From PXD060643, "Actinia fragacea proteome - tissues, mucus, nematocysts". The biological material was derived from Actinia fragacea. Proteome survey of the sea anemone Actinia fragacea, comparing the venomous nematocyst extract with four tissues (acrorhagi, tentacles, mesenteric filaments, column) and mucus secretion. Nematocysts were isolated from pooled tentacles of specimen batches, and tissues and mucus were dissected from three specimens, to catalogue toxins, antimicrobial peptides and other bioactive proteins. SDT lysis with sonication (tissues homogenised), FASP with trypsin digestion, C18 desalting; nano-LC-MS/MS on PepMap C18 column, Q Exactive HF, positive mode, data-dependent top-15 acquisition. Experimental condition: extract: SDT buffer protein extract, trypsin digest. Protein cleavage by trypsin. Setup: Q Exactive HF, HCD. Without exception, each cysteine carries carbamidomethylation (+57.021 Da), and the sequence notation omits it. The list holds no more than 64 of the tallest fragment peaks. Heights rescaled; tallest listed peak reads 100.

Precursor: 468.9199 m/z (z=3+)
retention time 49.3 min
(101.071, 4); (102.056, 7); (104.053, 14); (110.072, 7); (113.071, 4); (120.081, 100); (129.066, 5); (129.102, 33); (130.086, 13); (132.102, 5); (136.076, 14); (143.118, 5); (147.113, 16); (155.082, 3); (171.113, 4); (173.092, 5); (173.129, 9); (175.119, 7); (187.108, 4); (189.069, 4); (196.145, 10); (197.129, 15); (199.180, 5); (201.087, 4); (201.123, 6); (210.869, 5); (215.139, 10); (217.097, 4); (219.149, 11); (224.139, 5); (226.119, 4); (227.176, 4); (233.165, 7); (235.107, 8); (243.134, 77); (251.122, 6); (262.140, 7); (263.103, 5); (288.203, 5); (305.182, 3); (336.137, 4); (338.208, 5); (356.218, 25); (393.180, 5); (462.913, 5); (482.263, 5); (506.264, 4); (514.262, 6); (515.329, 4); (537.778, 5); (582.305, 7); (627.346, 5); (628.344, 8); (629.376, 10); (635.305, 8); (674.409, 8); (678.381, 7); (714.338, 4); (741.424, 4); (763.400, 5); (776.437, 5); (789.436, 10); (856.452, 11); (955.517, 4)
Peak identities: y1 +K = 147.113, y2 +D = 262.140, y3 +M = 393.180, y4 +L = 506.264, y5 +E = 635.305, y6 +K = 763.400, y8(2+) +SL = 482.263, y10(2+) +AE = 582.305, y1-18 = 129.102, y1-17 = 130.086, y9-18(2+) = 537.778, b2-18 = 224.139, a1 = 101.071, precursor-18(3+) = 462.913, imm(E) = 102.056, imm(M) = 104.053
Sequence: QLAESLKELMDK, confident
PTMs: none; Monoisotopic mass: 1403.7330 Da; Matched intensity: 23%; Protein: Uncharacterized protein LOC116300603 (LOC116300603, A0A6P8ICM1); Protein positions: 161-172; Measured neutral mass: 1403.738 Da; Residues the ladder does not order: Q1-L2, A3-E4, S5-L6